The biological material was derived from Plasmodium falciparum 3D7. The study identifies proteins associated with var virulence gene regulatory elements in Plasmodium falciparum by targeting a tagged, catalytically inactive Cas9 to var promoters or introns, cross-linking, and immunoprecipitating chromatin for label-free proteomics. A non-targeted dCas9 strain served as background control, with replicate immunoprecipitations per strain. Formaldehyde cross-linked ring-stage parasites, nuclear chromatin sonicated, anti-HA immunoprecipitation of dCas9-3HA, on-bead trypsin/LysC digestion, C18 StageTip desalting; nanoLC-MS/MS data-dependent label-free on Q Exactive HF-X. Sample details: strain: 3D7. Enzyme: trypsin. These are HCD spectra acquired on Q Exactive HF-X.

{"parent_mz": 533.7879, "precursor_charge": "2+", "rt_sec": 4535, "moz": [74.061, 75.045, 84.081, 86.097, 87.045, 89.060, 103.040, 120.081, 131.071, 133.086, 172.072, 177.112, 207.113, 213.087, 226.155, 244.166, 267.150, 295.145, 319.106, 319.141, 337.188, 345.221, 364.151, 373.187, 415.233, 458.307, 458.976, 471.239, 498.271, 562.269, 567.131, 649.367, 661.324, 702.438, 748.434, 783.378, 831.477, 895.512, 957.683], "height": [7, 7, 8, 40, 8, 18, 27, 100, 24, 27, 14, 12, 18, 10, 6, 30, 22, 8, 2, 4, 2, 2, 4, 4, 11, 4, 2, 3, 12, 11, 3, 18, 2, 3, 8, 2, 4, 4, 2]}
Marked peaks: 649.367 is y5 | 748.434 is y6 +V | 895.512 is y7 +F | 172.072 is b2 +GN | 319.141 is b3 +F | 86.097 is immonium L/I | 120.081 is immonium F
Candidates:
1) GNFVDLFVR [very likely]
Chemical formula: C50H75N13O13
Mass error: +0.5 ppm
Share of listed intensity explained: 38%
Cleavages seen: 3 of 8
From protein: N-acetyltransferase, GNAT family, putative (PF3D7_0109500, Q8I249)
Stretches of unproven order: G1-N2, D5-R9